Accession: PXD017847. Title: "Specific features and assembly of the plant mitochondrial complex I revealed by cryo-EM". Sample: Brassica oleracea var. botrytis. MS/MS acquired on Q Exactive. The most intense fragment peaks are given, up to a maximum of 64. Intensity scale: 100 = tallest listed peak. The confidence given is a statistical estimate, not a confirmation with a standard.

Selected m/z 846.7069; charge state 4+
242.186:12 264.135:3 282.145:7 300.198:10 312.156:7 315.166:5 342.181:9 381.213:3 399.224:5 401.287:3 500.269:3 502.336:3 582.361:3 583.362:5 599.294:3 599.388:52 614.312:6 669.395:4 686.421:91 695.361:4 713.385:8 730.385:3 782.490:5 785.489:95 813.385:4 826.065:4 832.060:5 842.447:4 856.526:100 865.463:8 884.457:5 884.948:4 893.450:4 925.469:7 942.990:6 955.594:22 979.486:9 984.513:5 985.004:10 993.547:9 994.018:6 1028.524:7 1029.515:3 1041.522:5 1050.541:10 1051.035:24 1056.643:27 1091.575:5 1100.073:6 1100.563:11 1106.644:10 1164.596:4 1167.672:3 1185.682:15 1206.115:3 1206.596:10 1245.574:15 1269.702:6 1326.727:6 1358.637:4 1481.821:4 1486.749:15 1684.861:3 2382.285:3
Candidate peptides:
- LKPPFPANAGLYGC(+57.02)PTTVTNVETVAVSPTILR, secure
Chemical formula: C153H247N39O45S
Share of listed intensity explained: 84%
Cleavages seen: 20 of 31
Observed mass: 3382.798 Da
Residues whose order the peaks leave open: L1-K2, P3-F5, P6-G10, P15-T16, T19-N20, I30-R32
Assigned peaks:
- y3, 401.287
- y4, 502.336
- y5, 599.388
- y5^2, 300.198
- y6, 686.421
- y7, 785.489
- y8, 856.526
- y9, 955.594
- y10, 1056.643
- y11, 1185.682
- b2, 242.186
- b5, 583.362
- b10, 993.547
- b11, 1106.644
- b12, 1269.702
- b13, 1326.727
- b14, 1486.749
- b16, 1684.861
- b17^2, 893.450
- b18^2, 942.990
- b20^2, 1050.541
- b21^2, 1100.073
- b22^2, 1164.596
- y5-NH3, 582.361
- y6-NH3, 669.395
- y11-H2O, 1167.672
- y14-H2O, 1481.821
- b17-H2O^2, 884.457
- b17-NH3^2, 884.948
- b19-H2O^2, 984.513
- b19-NH3^2, 985.004
- b20-H2O^2, 1041.522
- b23-H2O^2, 1206.115
- b23-NH3^2, 1206.596
- prec-NH3^4, 842.447
- VTN internal, 315.166
- PPF internal, 342.181
- PTTV internal, 399.224
- PTTVT internal, 500.269
- PTTVTN internal, 614.312
- b20^2 iso1, 1051.035
- b21^2 iso1, 1100.563